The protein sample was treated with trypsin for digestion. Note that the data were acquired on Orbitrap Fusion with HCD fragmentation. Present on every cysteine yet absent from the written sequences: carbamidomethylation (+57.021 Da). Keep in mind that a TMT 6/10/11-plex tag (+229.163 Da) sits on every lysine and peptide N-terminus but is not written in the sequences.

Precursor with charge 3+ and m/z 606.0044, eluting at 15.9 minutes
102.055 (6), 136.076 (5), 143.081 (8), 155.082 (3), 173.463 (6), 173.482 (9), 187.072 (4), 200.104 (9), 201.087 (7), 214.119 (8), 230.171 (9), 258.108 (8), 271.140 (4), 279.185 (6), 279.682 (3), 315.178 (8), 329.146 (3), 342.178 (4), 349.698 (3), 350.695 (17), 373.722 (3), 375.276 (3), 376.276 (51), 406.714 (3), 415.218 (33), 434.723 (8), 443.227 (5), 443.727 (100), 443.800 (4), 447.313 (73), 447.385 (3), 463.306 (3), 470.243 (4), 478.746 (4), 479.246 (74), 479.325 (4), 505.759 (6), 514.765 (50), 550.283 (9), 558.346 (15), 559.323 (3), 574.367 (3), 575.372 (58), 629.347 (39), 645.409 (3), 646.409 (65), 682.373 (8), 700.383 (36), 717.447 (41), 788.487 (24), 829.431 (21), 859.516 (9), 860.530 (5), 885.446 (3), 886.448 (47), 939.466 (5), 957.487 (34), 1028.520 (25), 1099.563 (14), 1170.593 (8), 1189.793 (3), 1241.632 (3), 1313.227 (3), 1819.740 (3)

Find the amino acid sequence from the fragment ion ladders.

The neutral mass is 1814.991 Da for the 3+ precursor at m/z 606.0044.

Stepping through the y ions from the C-terminus, beginning from water plus a proton (19.018):
y1 376.276: +357.258 = K(+229.16)
y2 447.313: +71.037 = A
y3 575.372: +128.059 = Q
y4 646.409: +71.037 = A
y5 717.447: +71.038 = A
y6 788.487: +71.040 = A
y7 859.516: +71.029 = A
What is left from the last y ion to MH+: 956.48 = a gap, not read here

Take a proton (1.007) as the start and read the b series from the N-terminus:
b 629.347: +628.340 = a gap, not read here
b 700.383: +71.036 = A
b 829.431: +129.048 = E
b 886.448: +57.017 = G
b 957.487: +71.039 = A
b 1028.520: +71.033 = A
b 1099.563: +71.043 = A
b 1170.593: +71.030 = A
b 1241.632: +71.039 = A
Subtracting water and the last b ion from MH+: 556.36 = a gap, not read here

What the steps support is <gap 628.340>AEGAAAAAQAK; they leave the rest open.

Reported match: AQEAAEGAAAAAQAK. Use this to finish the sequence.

628.340 = (tmt)-AQEA (calculated 628.338)
Its calculated mass is 1814.989 Da, and the precursor gives 1814.991.

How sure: firm
Peak identities: 102.055 -> immonium E, 143.081 -> int(AA), 187.072 -> int(EG), 200.104 -> int(AQ), 201.087 -> int(EA), 214.119 -> int(AAA), 230.171 -> tag ion, 258.108 -> int(QE), 271.140 -> int(AAQ), 329.146 -> int(QEA), 342.178 -> int(AAAQ), 376.276 -> y1, 447.313 -> y2, 558.346 -> y3-NH3, 575.372 -> y3, 629.347 -> b4, 646.409 -> y4, 682.373 -> b5-H2O, 700.383 -> b5, 717.447 -> y5, 788.487 -> y6, 829.431 -> b6, 859.516 -> y7, 886.448 -> b7, 939.466 -> b8-H2O, 957.487 -> b8, 1028.520 -> b9, 1099.563 -> b10, 1170.593 -> b11, 1241.632 -> b12